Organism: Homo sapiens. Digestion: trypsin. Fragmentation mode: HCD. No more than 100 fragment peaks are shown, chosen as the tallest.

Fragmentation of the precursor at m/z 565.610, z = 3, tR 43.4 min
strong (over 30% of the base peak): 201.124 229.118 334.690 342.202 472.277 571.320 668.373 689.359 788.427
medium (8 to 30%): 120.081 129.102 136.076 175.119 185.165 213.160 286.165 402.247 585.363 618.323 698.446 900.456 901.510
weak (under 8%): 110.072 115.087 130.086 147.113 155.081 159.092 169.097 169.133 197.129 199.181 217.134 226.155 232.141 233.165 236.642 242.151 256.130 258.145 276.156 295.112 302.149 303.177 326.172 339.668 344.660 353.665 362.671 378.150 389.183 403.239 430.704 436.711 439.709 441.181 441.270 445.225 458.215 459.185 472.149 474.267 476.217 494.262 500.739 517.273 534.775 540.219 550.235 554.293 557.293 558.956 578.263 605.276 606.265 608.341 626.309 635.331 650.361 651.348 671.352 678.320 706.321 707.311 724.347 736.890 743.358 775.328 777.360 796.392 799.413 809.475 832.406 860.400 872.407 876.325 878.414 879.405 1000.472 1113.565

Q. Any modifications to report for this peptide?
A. Yes, specifically oxidation on M4.

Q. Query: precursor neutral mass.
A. Multiplying (m/z − 1.00728) by 3 gives a neutral mass of 1693.808 Da.

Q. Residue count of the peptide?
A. Residue count: 15.

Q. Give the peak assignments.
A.
- 668.373: y6
- 334.690: y6^2+
- 571.320: y5
- 120.081: imm F
- 175.119: y1
- 286.165: y5^2+
- 900.456: y8
- 878.414: b8-H2O
- 799.413: y7
- 474.267: y4
- 706.321: b6-H2O
- 651.348: y6-NH3
- 707.311: b6-NH3
- 650.361: y6-H2O
- 494.262: int. PPAVE
- 554.293: y5-NH3
- 777.360: b7-H2O
- 476.217: b4
- 606.265: b5-NH3
- 605.276: b5-H2O

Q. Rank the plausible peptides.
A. QTVM[+15.9949]FTATMPPAVER (99%)

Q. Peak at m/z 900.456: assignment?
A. The ion y8 accounts for m/z 900.456: the last 8 residues (TMPPAVER), charge 1+.

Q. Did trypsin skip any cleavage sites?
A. No missed sites.

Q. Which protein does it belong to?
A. Probable ATP-dependent RNA helicase DDX23 (DDX23, Q9BUQ8), residues 601 to 615.